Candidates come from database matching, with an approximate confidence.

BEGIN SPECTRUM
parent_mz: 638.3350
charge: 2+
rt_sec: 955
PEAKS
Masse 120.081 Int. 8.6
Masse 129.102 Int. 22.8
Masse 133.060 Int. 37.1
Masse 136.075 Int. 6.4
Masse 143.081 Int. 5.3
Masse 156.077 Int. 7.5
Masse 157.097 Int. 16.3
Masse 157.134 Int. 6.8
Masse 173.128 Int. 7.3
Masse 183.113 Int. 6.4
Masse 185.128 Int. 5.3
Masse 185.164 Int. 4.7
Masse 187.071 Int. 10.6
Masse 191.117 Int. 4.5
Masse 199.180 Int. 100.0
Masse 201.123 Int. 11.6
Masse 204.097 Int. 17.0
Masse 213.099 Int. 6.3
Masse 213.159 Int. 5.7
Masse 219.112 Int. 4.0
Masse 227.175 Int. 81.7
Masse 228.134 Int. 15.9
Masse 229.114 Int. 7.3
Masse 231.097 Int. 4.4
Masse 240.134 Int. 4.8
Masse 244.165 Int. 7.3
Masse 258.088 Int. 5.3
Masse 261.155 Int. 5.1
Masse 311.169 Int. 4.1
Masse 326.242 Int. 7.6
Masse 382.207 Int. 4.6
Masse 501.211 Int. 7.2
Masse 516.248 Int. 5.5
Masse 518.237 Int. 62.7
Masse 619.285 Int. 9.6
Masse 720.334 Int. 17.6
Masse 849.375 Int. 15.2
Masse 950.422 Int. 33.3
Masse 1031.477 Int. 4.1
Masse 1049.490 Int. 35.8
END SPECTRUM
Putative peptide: IIVTETTPC(cam)NK
Probability: 99%
Alternative assignments: -
Mods: carbamidomethylation on C9; Chemical formula: C54H94N14O19S; Calculated monoisotopic mass: 1274.6540 Da; Matched intensity: 72%; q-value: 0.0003; Cleavage: one end was not made by the enzyme; Stretches of unproven order: P8-C9, N10-K11
Ion assignments: 199.18 -> a2, 227.18 -> b2, 518.24 -> y4, 1049.49 -> y9, 950.42 -> y8, 129.10 -> y1-H2O, 720.33 -> y6, 849.38 -> y7, 201.12 -> int(VT), 619.29 -> y5, 326.24 -> b3, 173.13 -> int(VT-CO), 501.21 -> y4-NH3, 183.11 -> int(VT-H2O), 213.16 -> int(IV), 516.25 -> y9-H2O++, 258.09 -> int(PC(cam)), 261.16 -> y2, 185.16 -> int(IV-CO), 231.10 -> int(TE), 1031.48 -> y9-H2O

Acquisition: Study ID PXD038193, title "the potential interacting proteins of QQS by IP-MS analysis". Sample origin: Arabidopsis thaliana. Anthers at flower stages 12-15 were collected; proteins were immunoprecipitated via the FLAG or GFP tag and analysed by LC-MS/MS on an LTQ instrument. The sample: material: anthers; time: flower stage 12-15; genotype: wild type; extract: anti-FLAG immunoprecipitation. Peptides were produced with trypsin as the protease. Recorded with HCD fragmentation (instrument: LTQ).